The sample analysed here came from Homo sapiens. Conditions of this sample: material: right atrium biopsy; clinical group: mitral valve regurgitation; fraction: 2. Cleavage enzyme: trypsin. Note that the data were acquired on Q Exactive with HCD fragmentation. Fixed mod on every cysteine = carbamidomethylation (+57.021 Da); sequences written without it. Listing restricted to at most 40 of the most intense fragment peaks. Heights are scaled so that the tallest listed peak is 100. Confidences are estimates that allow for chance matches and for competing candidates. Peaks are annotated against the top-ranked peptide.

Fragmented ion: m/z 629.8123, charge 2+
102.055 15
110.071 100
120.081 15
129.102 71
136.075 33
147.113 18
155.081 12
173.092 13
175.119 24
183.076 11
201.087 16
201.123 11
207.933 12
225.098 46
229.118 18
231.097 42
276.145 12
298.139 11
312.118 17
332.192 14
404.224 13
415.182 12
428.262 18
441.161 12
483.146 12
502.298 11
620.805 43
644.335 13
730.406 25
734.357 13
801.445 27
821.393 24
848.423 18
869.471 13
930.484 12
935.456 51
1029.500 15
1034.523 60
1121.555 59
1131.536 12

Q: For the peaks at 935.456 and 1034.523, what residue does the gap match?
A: The distance between the peaks is 99.067, which fits the residue mass of valine (V), 99.068.

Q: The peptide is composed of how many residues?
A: 12 residues in total.

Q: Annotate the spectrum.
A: {"175.119": "y1", "428.262": "y4", "644.335": "y6", "848.423": "y8", "935.456": "y9", "1034.523": "y10", "1121.555": "y11", "225.098": "b2", "620.805": "p-H2O²⁺", "102.055": "immonium E", "110.071": "immonium H", "120.081": "immonium F"}

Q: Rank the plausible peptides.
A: HSVSGFSEPVGR
Certainty: 0.99
Other candidates: none